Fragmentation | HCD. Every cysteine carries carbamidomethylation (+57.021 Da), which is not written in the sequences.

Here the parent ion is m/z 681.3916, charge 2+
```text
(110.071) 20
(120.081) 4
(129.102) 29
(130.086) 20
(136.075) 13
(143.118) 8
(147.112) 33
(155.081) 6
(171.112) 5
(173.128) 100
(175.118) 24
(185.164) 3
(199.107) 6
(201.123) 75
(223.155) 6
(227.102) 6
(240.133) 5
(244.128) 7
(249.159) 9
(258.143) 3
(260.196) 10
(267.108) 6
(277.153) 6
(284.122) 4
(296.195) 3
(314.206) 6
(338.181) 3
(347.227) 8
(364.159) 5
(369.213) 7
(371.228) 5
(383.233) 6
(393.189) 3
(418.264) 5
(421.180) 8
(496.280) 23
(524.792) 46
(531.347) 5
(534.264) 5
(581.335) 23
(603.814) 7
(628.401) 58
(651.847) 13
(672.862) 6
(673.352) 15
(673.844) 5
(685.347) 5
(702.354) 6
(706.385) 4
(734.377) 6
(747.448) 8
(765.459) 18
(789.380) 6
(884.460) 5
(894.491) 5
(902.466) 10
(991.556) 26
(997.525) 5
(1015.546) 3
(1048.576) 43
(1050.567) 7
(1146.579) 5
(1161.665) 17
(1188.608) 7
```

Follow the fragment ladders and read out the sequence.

From precursor m/z 681.3916 and charge 2+, the neutral mass comes to 1360.769 Da.

Reading from the C-terminal end, the y series starts at water plus a proton (19.018):
y1 147.112: +128.094 = K
y2 260.196: +113.084 = L/I
y3 347.227: +87.031 = S
y4 418.264: +71.037 = A
y5 531.347: +113.083 = L/I
y6 628.401: +97.054 = P
y7 765.459: +137.058 = H
y9 991.556: +226.097 = a gap that fits E + P (order open)
y10 1048.576: +57.020 = G
y11 1161.665: +113.089 = L/I
Difference between MH+ and the last y ion: 200.11 = a gap that fits L/I + S, or T + V (order open)

In the b series, reading runs from the N-terminus and begins at a proton (1.007):
b2 201.123: +200.116 = a gap that fits L/I + S, or T + V (order open)
b3 314.206: +113.083 = L/I
b4 371.228: +57.022 = G
b? 734.377: +363.149 = residues left unassigned
b? 1015.546: +281.169 = residues left unassigned
Subtract the last b ion from the whole peptide (MH+, less water): 328.22 = residues left unassigned

Reading, N- to C-terminus: <200.116>LG<226.097>HPLASLK (unresolved stretches are given as masses). Read L as L or I.

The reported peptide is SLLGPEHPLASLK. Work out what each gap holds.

200.116 Da is SL, whose residues add up to 200.116.
226.097 Da is PE, whose residues add up to 226.095.
Total: 1360.771 Da calculated, 1360.769 Da from the precursor.

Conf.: 0.99
Fragment ions: [(147.112, "y1+"), (260.196, "y2+"), (347.227, "y3+"), (418.264, "y4+"), (531.347, "y5+"), (628.401, "y6+"), (765.459, "y7+"), (383.233, "y7++"), (991.556, "y9+"), (496.280, "y9++"), (1048.576, "y10+"), (524.792, "y10++"), (1161.665, "y11+"), (581.335, "y11++"), (201.123, "b2+"), (314.206, "b3+"), (371.228, "b4+"), (734.377, "b7+"), (1015.546, "b10+"), (129.102, "y1-H2O+"), (130.086, "y1-NH3+"), (747.448, "y7-H2O+"), (296.195, "b3-H2O+"), (173.128, "a2+"), (706.385, "a7+"), (143.118, "internal LG-CO"), (155.081, "internal GP"), (171.112, "internal LG"), (199.107, "internal PE-CO"), (227.102, "internal PE"), (267.108, "internal EH"), (284.122, "internal GPE"), (364.159, "internal PEH"), (369.213, "internal PLAS"), (421.180, "internal GPEH"), (110.071, "imm(H)")]